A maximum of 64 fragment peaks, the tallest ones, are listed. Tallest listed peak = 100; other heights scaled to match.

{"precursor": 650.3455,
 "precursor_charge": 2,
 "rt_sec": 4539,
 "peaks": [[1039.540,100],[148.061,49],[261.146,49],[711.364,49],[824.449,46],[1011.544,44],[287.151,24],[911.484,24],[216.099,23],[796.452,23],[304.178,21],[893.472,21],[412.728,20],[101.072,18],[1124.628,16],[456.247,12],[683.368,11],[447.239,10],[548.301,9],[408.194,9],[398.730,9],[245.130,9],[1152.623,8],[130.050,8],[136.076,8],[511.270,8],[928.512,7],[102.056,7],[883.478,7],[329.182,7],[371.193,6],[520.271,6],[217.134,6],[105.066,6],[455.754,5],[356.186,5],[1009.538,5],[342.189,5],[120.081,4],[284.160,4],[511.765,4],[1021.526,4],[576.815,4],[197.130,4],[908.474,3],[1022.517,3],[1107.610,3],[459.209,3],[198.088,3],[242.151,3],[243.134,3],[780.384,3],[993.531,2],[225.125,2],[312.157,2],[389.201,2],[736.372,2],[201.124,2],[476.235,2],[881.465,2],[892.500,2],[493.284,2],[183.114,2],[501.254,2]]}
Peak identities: immonium Q at 101.072 | immonium E at 102.056 | immonium F at 120.081 | y1-H2O at 130.050 | immonium Y at 136.076 | y1 at 148.061 | int LS-H2O at 183.114 | int SQ-H2O at 198.088 | int LS at 201.124 | int SQ at 216.099 | int PF-CO at 217.134 | int QL at 242.151 | y2-H2O at 243.134 | int PF at 245.130 | y2 at 261.146 | b2-NH3 at 287.151 | b2 at 304.178 | int LSQ at 329.182 | b5++ at 356.186 | y3-H2O at 371.193 | y3 at 389.201 | int PFY at 408.194 | b6++ at 412.728 | b7-H2O++ at 447.239 | b7++ at 456.247 | y4-NH3 at 459.209 | y4 at 476.235 | b8-H2O++ at 511.270 | b8-NH3++ at 511.765 | b8++ at 520.271 | b4 at 548.301 | b9++ at 576.815 | a5 at 683.368 | b5 at 711.364 | int PFYLSQ at 736.372 | a6 at 796.452 | b6 at 824.449 | b7-H2O at 893.472 | b7 at 911.484 | a8 at 1011.544 | b8-H2O at 1021.526 | b8-NH3 at 1022.517 | b8 at 1039.540 | a9 at 1124.628 | b9 at 1152.623
Interpretation: FRPFYLSQLE (0.99)
Mods: none | Precursor error: +8.1 ppm | Backbone bonds with an ion: 7 of 9 | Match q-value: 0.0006 | Source protein: Receptor-interacting serine/threonine-protein kinase 1 (RIPK1, Q13546) | Location: 285-294 | Species: Homo sapiens | Measured neutral mass: 1298.676 Da | Termini: one end was not made by the enzyme

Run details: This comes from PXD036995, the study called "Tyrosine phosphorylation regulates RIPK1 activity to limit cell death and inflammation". Sample source (organism): Homo sapiens. Recorded for this sample: strain: HEK293T; material: cells; genotype: overexpression of Flag-tagged human RIPK1; treatment: anti-Flag pull-down of Flag-RIPK1; extract: anti-Flag immunoprecipitate, in-gel tryptic digest. Digestion: trypsin. Instrument: Orbitrap Fusion (fragmentation by HCD).